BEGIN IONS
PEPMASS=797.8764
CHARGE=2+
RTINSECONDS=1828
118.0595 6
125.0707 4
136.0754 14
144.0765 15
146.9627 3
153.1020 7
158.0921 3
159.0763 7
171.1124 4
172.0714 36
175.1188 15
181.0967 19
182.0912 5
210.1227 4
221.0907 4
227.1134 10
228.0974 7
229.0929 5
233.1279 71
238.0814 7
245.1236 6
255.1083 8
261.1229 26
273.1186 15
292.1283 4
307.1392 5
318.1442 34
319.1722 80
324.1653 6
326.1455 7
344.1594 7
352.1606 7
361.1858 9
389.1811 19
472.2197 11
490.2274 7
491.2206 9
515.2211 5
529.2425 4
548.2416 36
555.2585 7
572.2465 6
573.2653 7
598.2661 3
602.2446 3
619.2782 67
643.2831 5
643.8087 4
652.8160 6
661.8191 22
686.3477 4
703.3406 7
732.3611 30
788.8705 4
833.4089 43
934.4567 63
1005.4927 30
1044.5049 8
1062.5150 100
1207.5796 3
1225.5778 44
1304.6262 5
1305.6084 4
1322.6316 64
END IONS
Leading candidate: (cam)-GGTPYGATTIAGGDGSR
Conf.: fair
Peaks accounted for:
imm Y	136.0754
a2	144.0765
y1-NH3	158.0921
internal GT	159.0763
b2	172.0714
y1	175.1188
internal YG	221.0907
internal PY-CO	233.1279
a3	245.1236
b3-H2O	255.1083
internal PY	261.1229
b3	273.1186
internal YGA	292.1283
internal PYG	318.1442
y3	319.1722
b4-H2O	352.1606
internal PYGA	389.1811
internal PYGAT	490.2274
y5	491.2206
b5-H2O	515.2211
y6	548.2416
b6-H2O	572.2465
y7	619.2782
b7-H2O	643.2831
y14-H2O++	652.8160
y14++	661.8191
y15-H2O++	703.3406
y8	732.3611
parent-H2O++	788.8705
y9	833.4089
y10	934.4567
y11	1005.4927
y12-H2O	1044.5049
y12	1062.5150
y13	1225.5778
y14-H2O	1304.6262
y14-NH3	1305.6084
y14	1322.6316

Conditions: Sample from Escherichia coli. Proteins were proteolysed with trypsin. The instrument in this experiment was Q Exactive; ions were fragmented by HCD.